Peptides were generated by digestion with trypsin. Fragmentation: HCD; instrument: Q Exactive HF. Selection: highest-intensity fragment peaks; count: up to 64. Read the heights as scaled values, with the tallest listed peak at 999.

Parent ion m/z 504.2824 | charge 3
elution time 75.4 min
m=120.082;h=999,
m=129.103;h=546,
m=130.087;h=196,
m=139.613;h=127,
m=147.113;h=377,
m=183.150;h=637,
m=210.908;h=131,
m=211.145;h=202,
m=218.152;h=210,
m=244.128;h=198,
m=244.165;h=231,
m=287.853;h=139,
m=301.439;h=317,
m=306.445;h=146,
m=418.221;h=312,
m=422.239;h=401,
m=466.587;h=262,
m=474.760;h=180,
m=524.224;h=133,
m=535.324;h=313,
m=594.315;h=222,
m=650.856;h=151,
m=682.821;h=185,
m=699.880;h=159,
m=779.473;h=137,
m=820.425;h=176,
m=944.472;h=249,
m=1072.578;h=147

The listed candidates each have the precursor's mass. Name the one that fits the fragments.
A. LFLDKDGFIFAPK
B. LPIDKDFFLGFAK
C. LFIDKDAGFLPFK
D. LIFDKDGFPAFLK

The peptide is LPIDKDFFLGFAK (B). A count of matched b and y ions gives 2 for A, 9 for B, 1 for C and 1 for D.

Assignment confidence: firm, 99%
What each peak is: 120.08 = imm(F), 129.10 = y1-H2O, 130.09 = y1-NH3, 147.11 = y1, 183.15 = a2, 211.15 = b2, 218.15 = y2, 244.13 = int(DK), 422.24 = y4, 466.59 = y12^3, 535.32 = y5, 594.32 = y10^2, 650.86 = y11^2, 944.47 = y8, 1072.58 = y9